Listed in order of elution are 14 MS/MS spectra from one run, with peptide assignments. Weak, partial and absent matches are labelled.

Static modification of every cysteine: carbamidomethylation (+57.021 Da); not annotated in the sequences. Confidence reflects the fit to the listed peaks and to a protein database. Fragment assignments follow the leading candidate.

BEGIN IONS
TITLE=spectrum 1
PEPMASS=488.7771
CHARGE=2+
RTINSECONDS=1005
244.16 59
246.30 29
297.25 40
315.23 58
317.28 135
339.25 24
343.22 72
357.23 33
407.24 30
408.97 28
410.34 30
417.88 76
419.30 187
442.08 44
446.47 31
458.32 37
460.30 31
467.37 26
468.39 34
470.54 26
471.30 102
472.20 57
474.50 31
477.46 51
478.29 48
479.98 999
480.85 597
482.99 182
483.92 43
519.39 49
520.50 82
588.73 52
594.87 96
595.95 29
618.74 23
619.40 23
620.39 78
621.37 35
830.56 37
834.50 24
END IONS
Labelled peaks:
y(4): 519.39
y(5) +T: 620.39
y(7) +TI: 834.50
y(7)(2+): 417.88
b(3) +AAT: 244.16
b(4) +I: 357.23
b(5) +T: 458.32
b(8) +PFQ: 830.56
b(4)-H2O: 339.25
precursor-H2O(2+): 479.98
y(5) 13C: 621.37
Putative peptide: AATITPFQK (prob. 65%) / another sequence or form (prob. 35%)

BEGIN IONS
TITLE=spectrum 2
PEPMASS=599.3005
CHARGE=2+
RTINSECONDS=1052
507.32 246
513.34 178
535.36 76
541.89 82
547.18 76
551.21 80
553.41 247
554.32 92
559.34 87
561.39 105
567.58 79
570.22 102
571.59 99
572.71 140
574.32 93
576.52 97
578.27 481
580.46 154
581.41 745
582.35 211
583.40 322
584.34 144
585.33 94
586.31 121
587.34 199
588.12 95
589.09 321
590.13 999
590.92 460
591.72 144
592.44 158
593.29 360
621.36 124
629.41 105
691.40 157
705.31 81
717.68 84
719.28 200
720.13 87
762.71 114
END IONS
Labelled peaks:
y(5): 578.27
y(4) or b(4): 507.32
y(6) or b(6): 691.40
precursor-H2O(2+): 590.13
Putative peptide: YLTEIAGQM(+15.99)R (prob. 90%)
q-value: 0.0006

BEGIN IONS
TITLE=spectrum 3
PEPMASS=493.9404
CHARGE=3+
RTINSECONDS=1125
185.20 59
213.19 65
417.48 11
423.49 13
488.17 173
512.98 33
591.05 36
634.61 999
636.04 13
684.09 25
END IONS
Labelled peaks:
y(9)(2+): 512.98
y(11)(2+) +GV: 591.05
y(12)(2+) +S: 634.61
y(13)(2+) +V: 684.09
b(2) +LV: 213.19
a(2): 185.20
precursor-H2O(3+): 488.17
Putative peptide: LVSGVANALAHKYH (prob. 90%)
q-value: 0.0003

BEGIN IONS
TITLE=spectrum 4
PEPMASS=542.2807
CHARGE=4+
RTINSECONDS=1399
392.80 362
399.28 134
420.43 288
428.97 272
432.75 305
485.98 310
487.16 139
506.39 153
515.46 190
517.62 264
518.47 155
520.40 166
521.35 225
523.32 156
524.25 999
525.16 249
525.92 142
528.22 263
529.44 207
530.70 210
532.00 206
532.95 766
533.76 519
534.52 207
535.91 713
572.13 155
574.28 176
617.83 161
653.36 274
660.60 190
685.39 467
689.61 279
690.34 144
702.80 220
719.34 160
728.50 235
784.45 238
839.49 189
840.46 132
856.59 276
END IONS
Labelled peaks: none
Putative peptide: no confident match

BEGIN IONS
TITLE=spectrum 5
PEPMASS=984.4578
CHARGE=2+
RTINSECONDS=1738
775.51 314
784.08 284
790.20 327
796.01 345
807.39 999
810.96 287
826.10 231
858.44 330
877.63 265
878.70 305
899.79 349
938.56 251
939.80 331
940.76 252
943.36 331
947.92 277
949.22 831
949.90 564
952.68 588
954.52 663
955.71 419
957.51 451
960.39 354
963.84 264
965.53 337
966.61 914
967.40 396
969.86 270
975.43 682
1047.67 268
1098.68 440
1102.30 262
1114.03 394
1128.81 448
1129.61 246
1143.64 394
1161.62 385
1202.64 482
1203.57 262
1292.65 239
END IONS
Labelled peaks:
y(7): 807.39
y(8) +F: 954.52
y(10) +TM(+15.99): 1202.64
y(14)(2+): 796.01
y(15)(2+) +Y: 877.63
b(10): 1161.62
precursor-H2O(2+): 975.43
y(8) 13C: 955.71
y(10) 13C: 1203.57
Putative peptide: LTYSTSLTM(+15.99)FPSTNNM(+15.99)K (prob. 90%)
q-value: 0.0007

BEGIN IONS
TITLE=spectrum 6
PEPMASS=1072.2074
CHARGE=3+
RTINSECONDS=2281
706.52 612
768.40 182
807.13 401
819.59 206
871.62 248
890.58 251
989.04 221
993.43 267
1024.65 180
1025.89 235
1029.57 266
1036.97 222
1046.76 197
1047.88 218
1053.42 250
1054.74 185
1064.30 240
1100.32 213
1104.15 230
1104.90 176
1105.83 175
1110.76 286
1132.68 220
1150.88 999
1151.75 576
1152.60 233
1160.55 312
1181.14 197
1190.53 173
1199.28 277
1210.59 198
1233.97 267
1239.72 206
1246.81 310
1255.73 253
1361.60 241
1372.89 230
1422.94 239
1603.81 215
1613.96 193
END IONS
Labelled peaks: none
Putative peptide: no peptide assigned

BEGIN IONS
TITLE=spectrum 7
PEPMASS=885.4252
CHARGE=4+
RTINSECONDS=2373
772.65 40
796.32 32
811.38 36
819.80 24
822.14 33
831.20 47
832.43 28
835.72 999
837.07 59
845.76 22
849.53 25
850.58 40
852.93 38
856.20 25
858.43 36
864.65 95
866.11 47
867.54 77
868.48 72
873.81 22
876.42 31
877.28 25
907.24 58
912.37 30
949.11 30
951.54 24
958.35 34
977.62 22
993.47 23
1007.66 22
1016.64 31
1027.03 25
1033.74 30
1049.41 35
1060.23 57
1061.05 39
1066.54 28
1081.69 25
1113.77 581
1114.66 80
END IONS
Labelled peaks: none
Putative peptide: unidentified

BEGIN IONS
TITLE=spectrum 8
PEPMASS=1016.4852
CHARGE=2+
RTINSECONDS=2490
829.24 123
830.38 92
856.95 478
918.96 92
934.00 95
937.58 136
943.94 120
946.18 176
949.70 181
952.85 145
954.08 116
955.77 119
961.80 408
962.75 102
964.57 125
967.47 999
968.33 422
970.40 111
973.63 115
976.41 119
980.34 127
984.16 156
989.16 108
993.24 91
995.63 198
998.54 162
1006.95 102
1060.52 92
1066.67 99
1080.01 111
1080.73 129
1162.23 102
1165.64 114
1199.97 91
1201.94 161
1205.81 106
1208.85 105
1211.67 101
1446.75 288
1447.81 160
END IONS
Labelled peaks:
y(8): 937.58
y(10) +DI: 1165.64
y(13) +PAI: 1446.75
b(10)-H2O: 964.57
y(13) 13C: 1447.81
Putative peptide: GDQVGEPAIDIDLSGFNER (prob. 60%) / another sequence or form (prob. 40%)

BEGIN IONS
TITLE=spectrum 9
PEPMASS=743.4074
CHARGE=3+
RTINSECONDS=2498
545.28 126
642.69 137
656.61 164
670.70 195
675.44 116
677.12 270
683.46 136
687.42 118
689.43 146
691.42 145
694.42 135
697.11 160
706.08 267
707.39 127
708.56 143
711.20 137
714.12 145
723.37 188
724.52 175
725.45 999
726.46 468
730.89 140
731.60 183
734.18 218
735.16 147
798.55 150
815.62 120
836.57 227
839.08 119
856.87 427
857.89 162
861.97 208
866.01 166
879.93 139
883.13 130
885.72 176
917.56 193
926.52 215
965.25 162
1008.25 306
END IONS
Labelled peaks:
y(6): 687.42
y(8) +DD: 917.56
y(14)(2+): 815.62
y(15)(2+) +E: 879.93
y(17)(2+) +GL: 965.25
b(12)(2+): 656.61
b(16)(2+): 885.72
Putative peptide: LSVGLEDKKDLLDDLDQALK (prob. 90%)
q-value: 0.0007

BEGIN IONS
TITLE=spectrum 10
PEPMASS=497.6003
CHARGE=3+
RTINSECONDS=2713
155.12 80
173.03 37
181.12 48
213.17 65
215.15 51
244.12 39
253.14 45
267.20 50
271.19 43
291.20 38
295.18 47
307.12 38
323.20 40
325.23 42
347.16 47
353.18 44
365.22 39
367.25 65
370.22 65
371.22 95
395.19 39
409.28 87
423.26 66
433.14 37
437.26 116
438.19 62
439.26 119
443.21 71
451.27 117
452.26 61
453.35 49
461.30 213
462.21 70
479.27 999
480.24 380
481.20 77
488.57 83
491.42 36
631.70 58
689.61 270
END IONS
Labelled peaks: none
Putative peptide: unknown

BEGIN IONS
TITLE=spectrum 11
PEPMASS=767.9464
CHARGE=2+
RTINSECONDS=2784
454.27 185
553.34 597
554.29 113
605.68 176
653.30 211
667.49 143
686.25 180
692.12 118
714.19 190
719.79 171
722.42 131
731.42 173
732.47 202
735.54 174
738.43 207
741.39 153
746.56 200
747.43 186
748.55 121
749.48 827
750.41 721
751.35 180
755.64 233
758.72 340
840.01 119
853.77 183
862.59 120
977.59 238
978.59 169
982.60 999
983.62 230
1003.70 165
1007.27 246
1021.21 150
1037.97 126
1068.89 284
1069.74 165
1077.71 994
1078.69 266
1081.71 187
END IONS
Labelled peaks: none
Putative peptide: no peptide assigned

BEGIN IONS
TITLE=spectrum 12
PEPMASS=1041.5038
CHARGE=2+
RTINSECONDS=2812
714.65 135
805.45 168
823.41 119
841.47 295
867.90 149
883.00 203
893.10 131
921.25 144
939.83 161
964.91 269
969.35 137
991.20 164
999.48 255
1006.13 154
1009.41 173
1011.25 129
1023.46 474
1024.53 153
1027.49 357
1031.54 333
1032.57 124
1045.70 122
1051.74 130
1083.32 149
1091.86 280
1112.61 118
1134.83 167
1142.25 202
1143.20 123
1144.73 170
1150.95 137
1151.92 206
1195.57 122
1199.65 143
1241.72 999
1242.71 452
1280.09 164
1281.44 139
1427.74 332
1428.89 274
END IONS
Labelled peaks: none
Putative peptide: unassigned

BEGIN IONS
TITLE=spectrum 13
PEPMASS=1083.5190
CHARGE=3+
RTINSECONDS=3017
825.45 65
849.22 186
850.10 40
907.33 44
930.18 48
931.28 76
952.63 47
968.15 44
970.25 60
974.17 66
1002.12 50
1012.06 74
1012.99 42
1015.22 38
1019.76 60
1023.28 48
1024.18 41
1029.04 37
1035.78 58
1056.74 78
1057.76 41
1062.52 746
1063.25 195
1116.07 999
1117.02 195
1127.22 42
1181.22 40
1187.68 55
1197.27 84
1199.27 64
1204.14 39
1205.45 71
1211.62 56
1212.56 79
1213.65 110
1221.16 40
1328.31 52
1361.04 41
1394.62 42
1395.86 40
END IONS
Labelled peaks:
y(6): 825.45
y(10): 1211.62
y(14)(2+): 849.22
y(16)(2+) +LE: 970.25
b(21)(2+): 1212.56
Putative peptide: DVDEAYM(+15.99)NKVELESRLEGLTDEINFFR (prob. 90%)
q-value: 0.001

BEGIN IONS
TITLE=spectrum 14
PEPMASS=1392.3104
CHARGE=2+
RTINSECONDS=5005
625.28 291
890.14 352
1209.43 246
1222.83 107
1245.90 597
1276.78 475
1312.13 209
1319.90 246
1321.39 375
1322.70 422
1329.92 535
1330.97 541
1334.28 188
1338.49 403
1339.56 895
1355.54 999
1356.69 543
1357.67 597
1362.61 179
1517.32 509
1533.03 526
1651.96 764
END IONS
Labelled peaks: none
Putative peptide: unidentified

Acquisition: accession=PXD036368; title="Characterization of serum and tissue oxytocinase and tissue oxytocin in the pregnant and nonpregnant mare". The sample was obtained from Equus caballus. The study characterizes oxytocinase (LNPEP) and oxytocin (OXT) in mares across reproductive states and tissues. For LC-MS/MS, SDS-PAGE gel bands at the expected molecular weights of LNPEP (about 115-150 kDa) and OXT (about 10-17 kDa) were excised from equine tissue extracts to confirm protein identity. Protein digestion was performed with trypsin. These spectra were measured on Orbitrap Fusion. Low-resolution MS/MS; allow 0.5 m/z on fragment masses.